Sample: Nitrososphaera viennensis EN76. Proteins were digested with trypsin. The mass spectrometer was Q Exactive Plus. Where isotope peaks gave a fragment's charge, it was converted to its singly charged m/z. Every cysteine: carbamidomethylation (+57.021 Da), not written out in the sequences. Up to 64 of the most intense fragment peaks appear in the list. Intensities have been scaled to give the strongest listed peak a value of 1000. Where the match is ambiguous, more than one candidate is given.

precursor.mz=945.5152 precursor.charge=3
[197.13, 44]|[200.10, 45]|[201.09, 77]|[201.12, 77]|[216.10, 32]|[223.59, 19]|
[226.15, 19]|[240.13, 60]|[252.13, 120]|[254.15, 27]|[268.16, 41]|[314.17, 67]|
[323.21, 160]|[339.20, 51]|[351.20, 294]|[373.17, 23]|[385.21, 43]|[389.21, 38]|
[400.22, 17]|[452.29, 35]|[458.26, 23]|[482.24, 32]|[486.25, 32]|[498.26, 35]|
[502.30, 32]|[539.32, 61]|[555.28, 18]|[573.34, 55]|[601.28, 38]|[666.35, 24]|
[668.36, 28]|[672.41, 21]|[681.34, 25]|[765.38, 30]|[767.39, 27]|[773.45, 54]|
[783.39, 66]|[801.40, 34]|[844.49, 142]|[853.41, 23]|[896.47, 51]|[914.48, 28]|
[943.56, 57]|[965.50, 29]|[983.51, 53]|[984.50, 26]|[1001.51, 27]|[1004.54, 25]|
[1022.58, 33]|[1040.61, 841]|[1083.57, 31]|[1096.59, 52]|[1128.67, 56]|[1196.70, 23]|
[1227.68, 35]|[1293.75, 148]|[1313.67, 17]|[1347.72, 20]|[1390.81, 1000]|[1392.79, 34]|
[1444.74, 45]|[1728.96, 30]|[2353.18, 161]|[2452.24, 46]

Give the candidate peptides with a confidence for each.
SLDGIDSLLSIAQMPPGVPVATVAINGAK [0.99]

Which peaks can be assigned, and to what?
y4 389.21; y5 +I 502.30; y6 +A 573.34; y7 +V 672.41; y8 +T 773.45; y9 +A 844.49; y10 +V 943.56; y11 +P 1040.61; y13 +GV 1196.70; y14 +P 1293.75; y15 +P 1390.81; b2 +SL 201.12; b4 +DG 373.17; b5 +I 486.25; b6 +D 601.28; b8 +SL 801.40; b9 +L 914.48; b10 +S 1001.51; b14 1444.74; b8-H2O 783.39; b9-H2O 896.47; b10-H2O 983.51; b11-H2O 1096.59; a5 458.26; int. VP 197.13; int. AQ 200.10; int. PPG 252.13; int. PGV 254.15; int. PVA 268.16; int. PPGV 351.20; int. SIAQ 400.22; int. PVATVA 539.32